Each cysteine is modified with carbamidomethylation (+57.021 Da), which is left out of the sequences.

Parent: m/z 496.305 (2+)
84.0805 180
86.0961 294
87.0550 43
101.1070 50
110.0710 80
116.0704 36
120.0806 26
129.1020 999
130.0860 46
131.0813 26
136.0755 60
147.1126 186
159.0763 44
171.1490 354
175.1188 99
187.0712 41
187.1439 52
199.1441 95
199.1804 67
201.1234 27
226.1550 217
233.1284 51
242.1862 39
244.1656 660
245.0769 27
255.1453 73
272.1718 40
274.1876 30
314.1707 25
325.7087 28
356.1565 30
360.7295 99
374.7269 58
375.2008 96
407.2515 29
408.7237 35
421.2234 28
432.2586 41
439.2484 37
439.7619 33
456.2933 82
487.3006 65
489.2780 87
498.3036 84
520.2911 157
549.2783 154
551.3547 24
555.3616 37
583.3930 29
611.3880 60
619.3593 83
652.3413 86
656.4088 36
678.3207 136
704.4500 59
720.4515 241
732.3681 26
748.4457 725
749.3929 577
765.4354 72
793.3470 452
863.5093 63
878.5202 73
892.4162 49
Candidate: ILDRLHPK (prob. 0.99)
Mods: none | Elemental formula: C45H78N14O11 | Matched intensity: 54% | Bonds covered: 7 of 7 | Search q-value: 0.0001
Peak annotations:
- 129.1020: y1-18
- 748.4457: b6
- 244.1656: y2
- 86.0961: immonium L/I
- 720.4515: a6
- 226.1550: y2-18
- 147.1126: y1
- 84.0805: immonium K-17
- 498.3036: b4
- 110.0710: immonium H
- 878.5202: y7
- 765.4354: y6
- 199.1804: a2
- 487.3006: p-18^2+
- 611.3880: b5
- 374.7269: b6^2+
- 101.1070: immonium K
- 130.0860: y1-17
- 439.7619: y7^2+
- 583.3930: a5
- 407.2515: internal RLH
- 325.7087: y5^2+
Likely co-fragmented peptide: VVDEGGYPR, charge 2, m/z 496.25; its peaks: y1 175.1188, b2 199.1441, y2 272.1718, b3 314.1707, y5 549.2783, y6 678.3207, y7 793.3470, y8 892.4162

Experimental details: Sampled organism(s): Prevotella intermedia ATCC 25611 = DSM 20706. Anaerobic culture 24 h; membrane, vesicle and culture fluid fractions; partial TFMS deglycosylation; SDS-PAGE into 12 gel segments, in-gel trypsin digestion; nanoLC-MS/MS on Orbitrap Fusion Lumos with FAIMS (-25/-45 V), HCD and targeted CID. Recorded for this sample: strain: ATCC 25611; medium: brain-heart infusion and tryptic soy broth with hemin, vitamin K and cysteine; time: 24 h growth. Proteins were proteolysed with trypsin. Acquisition instrument: Orbitrap Fusion Lumos.